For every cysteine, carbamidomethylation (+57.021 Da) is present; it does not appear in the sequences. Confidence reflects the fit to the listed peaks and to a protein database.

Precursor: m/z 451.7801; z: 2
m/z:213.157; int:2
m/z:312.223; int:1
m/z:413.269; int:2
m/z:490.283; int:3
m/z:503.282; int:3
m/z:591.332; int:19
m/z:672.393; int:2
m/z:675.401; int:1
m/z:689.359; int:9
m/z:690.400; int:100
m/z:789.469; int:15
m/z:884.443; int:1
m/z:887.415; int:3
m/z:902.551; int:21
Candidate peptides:
1. LVVTK[+86.0368]EK - more likely than not, 80%
2. LVVTKEK[+86.0368] - less likely, 5%
Same sequence; the site is what is uncertain.
From protein: DDB1- and CUL4-associated factor 8 (Dcaf8, Q8N7N5); Measured neutral mass: 901.546 Da
Peak assignments for the leading candidate: b2 213.157, b3 312.223, b4 413.269, y3 490.283, y4 591.332, y5-18 672.393, y5 690.400, y6 789.469, precursor 902.551

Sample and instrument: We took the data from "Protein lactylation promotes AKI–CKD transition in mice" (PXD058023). Sample origin: Mus musculus. Digestion protease: trypsin. For these measurements the instrument was timsTOF Pro. These are deconvoluted peaks, so an ion of higher charge, the precursor included, can appear at its 1+ m/z.